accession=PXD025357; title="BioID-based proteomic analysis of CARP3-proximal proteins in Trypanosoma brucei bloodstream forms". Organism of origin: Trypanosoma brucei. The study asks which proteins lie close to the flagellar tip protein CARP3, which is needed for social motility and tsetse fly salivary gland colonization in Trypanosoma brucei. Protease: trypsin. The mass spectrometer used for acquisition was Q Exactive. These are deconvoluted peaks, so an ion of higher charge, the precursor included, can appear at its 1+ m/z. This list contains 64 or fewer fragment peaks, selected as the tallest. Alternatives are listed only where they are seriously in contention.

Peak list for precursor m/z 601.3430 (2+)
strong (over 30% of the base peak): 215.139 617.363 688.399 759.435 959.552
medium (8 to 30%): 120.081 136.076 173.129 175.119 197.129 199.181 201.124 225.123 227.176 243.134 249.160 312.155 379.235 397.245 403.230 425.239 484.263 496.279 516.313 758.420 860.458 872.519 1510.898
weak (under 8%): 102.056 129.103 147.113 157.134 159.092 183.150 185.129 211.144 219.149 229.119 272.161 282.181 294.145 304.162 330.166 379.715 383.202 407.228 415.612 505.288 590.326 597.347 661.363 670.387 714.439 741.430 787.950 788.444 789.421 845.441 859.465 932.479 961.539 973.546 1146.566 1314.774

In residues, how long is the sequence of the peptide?
11 residues in total.

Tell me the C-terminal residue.
Arginine, R.

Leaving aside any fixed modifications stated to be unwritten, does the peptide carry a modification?
No.

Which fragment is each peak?
759.435: y7; 688.399: y6; 959.552: y9; 215.139: a2; 617.363: y5; 201.124: int(LS); 872.519: y8; 312.155: b3-H2O; 175.119: y1; 425.239: b4-H2O; 243.134: b2; 516.313: y4; 173.129: int(LS-CO); 225.123: b2-H2O; 403.230: y3; 496.279: b5-H2O; 330.166: b3; 229.119: int(VE); 670.387: y6-H2O; 304.162: y2; 185.129: int(LA); 272.161: int(SLA); 157.134: int(LA-CO); 102.056: a1; 741.430: y7-H2O

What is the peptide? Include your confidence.
ELSLAATLVER
How sure: very strong, 99%
Other possibilities: n/a

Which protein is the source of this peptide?
Acetyl-CoA carboxylase, putative (Tb08.10K10.720, Q57YR7), residues 2062 to 2072.

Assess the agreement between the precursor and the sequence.
Expected m/z 601.3430; deviation 0.0 ppm.

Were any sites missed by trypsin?
Missed cleavages: none.

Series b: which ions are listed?
b2 and b3.